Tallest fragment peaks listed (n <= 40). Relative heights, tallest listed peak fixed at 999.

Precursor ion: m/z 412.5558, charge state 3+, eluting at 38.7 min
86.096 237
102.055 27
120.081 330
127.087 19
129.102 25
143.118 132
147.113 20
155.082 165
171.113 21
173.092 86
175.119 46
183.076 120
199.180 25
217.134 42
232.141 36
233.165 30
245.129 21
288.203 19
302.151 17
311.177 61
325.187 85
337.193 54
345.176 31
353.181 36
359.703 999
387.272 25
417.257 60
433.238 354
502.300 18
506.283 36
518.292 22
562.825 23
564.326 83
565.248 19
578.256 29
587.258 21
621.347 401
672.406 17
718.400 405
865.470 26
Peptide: EAGLFPGFK[Carbamidomethyl]GR, probability 0.90
Modifications: carbamidomethylation on K9
Molecular formula: C57H86N16O15
Calculated monoisotopic mass: 1234.6459 Da
Precursor error: -0.2 ppm
From protein: Chromosome condensation protein dpy-27 (dpy-27, P48996)
Species: Caenorhabditis elegans
Fragment assignments:
| m/z | ion |
|---|---|
| 86.096 | immonium L/I |
| 102.055 | a(1) |
| 120.081 | immonium F |
| 127.087 | int PG-CO |
| 143.118 | int GL-CO |
| 155.082 | int PG |
| 171.113 | int GL |
| 173.092 | a(2) |
| 175.119 | y(1) |
| 183.076 | b(2)-H2O |
| 217.134 | int FP-CO |
| 232.141 | y(2) |
| 245.129 | int FP |
| 302.151 | int FPG |
| 311.177 | y(5)^2+ |
| 353.181 | b(4)-H2O |
| 359.703 | y(6)^2+ |
| 417.257 | y(3) |
| 433.238 | y(7)^2+ |
| 518.292 | y(9)^2+ |
| 564.326 | y(4) |
| 621.347 | y(5) |
| 718.400 | y(6) |
| 865.470 | y(7) |

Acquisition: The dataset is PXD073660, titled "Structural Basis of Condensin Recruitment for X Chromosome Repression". The specimen is from Caenorhabditis elegans. The sample: treatment: BS3 cross-linking; dose: 0.5 mM BS3; extract: in-gel trypsin digest of cross-linked bands. Digested with trypsin. Note that the instrument was Orbitrap Ascend.